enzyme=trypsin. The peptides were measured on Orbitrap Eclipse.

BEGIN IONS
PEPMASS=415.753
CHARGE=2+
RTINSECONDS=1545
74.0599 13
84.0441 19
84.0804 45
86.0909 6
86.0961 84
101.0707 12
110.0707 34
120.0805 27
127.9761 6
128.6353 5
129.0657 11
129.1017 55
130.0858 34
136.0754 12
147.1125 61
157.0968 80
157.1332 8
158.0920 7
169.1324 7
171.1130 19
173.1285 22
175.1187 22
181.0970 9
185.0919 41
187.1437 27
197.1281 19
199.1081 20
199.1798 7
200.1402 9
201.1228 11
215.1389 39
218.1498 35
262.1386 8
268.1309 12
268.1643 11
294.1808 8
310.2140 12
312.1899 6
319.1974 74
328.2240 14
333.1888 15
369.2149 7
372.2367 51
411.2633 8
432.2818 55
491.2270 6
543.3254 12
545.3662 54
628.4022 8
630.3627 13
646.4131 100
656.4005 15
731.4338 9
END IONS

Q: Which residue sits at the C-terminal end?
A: Residue: lysine (K).

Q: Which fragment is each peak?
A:
147.1125: y(1)+ +K
218.1498: y(2)+ +A
319.1974: y(3)+ +T
432.2818: y(4)+ +L
545.3662: y(5)+ +L
646.4131: y(6)+ +T
372.2367: y(7)++ +P
185.0919: b(2)+ +SP
129.1017: y(1)-H2O+
130.0858: y(1)-NH3+
200.1402: y(2)-H2O+
201.1228: y(2)-NH3+
628.4022: y(6)-H2O+
268.1309: b(3)-H2O+
157.0968: a(2)+
171.1130: int PT-CO
181.0970: int PT-H2O
187.1437: int TL-CO
197.1281: int TL-H2O
199.1081: int PT
215.1389: int TL
294.1808: int PTL-H2O
310.2140: int TLL-H2O
312.1899: int PTL
328.2240: int TLL
74.0599: immonium T
84.0804: immonium K-NH3
86.0961: immonium L/I

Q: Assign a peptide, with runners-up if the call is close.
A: SPTLLTAK
Confidence: almost certain, 99%